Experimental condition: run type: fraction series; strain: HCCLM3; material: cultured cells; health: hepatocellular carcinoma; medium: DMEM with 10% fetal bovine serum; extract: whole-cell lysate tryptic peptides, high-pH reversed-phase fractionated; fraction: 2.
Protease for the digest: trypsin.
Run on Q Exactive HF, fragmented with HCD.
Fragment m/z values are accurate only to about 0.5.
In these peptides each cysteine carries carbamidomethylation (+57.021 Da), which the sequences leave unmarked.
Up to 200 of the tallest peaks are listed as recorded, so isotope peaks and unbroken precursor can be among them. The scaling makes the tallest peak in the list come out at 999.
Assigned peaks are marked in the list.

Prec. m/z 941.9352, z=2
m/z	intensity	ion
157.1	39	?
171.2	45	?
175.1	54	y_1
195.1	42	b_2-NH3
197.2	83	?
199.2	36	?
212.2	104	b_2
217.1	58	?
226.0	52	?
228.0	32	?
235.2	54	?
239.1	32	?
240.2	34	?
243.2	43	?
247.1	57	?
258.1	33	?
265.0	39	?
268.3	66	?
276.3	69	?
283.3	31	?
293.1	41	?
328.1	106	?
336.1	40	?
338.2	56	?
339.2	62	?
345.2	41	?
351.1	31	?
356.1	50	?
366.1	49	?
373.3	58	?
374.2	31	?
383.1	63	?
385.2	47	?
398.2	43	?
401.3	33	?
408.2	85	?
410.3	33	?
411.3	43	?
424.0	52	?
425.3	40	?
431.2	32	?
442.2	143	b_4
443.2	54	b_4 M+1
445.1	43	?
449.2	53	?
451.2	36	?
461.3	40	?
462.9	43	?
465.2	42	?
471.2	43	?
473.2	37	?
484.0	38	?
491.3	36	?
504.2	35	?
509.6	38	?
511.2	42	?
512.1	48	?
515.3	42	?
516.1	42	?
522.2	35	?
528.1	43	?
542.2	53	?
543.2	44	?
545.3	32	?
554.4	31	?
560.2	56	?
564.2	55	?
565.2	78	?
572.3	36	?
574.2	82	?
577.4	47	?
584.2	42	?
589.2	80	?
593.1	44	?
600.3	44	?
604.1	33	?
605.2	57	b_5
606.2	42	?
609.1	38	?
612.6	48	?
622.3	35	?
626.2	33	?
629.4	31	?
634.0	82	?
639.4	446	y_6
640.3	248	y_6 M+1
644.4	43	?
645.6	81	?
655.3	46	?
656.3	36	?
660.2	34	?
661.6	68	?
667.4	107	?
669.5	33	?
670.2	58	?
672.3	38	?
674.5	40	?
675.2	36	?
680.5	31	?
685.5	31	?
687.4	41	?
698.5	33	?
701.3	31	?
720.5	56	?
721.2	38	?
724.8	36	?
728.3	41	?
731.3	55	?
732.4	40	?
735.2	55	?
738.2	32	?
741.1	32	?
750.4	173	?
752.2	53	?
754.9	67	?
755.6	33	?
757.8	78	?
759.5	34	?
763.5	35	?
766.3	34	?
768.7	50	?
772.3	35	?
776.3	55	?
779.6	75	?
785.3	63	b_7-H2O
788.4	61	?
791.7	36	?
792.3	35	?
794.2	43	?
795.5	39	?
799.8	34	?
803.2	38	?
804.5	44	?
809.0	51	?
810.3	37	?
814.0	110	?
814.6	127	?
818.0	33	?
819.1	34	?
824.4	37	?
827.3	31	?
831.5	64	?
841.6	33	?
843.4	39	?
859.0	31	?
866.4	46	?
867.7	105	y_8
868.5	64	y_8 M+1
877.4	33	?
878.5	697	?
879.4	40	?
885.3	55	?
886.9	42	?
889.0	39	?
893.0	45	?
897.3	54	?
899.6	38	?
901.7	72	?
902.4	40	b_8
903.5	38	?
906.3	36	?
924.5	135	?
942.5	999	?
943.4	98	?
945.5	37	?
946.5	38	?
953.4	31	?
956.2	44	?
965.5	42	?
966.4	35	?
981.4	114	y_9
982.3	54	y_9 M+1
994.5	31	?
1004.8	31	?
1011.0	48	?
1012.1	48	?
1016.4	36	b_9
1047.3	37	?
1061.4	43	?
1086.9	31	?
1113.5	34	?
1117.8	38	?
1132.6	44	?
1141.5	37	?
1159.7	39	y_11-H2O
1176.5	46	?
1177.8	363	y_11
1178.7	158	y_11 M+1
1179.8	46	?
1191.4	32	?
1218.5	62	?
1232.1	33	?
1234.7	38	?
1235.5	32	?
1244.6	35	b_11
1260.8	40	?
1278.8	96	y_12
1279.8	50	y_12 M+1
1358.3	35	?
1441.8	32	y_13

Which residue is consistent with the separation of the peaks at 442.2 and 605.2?
The gap equals 163.0 and corresponds to tyrosine (Y), which has a residue mass of 163.1.

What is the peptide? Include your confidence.
NPDDYTPVNIDGAHAQR
Conf.: almost certain

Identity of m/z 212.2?
The ion observed at m/z 212.2 is b_2. It represents the first 2 residues (NP), charge 1+.

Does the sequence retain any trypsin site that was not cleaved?
Zero missed sites.